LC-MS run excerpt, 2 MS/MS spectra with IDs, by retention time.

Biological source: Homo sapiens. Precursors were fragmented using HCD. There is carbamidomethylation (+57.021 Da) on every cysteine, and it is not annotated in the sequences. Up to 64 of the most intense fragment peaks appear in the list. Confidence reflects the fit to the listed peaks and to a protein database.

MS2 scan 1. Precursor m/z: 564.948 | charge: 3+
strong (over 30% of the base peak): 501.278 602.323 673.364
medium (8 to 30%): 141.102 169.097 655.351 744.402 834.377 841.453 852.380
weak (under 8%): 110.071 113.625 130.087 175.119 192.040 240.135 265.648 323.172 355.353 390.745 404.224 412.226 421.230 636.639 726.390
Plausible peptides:
#1 GSPLHGDTSPAATPTQR | highly likely, 90%
Ion assignments: 110.071 immonium H, 141.102 PA-CO internal, 169.097 PA internal, 175.119 y1, 240.135 PAA internal, 404.224 y3, 412.226 y8-H2O²⁺, 421.230 y8²⁺, 501.278 y4, 602.323 y5, 655.351 y6-H2O, 673.364 y6, 726.390 y7-H2O, 744.402 y7, 834.377 b9-H2O, 841.453 y8, 852.380 b9

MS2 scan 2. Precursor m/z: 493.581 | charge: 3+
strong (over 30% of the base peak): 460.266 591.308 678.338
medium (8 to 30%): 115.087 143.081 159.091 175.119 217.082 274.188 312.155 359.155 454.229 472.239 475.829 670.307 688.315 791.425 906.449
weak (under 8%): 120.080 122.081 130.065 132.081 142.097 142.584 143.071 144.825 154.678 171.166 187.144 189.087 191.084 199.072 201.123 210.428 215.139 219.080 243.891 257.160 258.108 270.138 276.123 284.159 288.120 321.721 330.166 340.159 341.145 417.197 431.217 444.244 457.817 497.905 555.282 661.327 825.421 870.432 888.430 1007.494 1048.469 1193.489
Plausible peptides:
#1 AADTLTDLSMWVR | almost certain, 99%
Ion assignments: 115.087 a2, 143.081 b2, 159.091 immonium W, 175.119 y1, 187.144 TL-CO internal, 189.087 DT-CO internal, 191.084 SM-CO internal, 199.072 DT-H2O internal, 201.123 LS internal, 215.139 TL internal, 217.082 DT internal, 219.080 SM internal, 257.160 y2-NH3, 258.108 b3, 274.188 y2, 288.120 ADT internal, 312.155 DTL-H2O internal, 330.166 DTL internal, 341.145 b4-H2O, 359.155 b4, 417.197 MWV internal, 444.244 a5, 454.229 b5-H2O, 460.266 y3, 472.239 b5, 555.282 b6-H2O, 591.308 y4, 670.307 b7-H2O, 678.338 y5, 688.315 b7, 791.425 y6, 888.430 b9, 906.449 y7, 1007.494 y8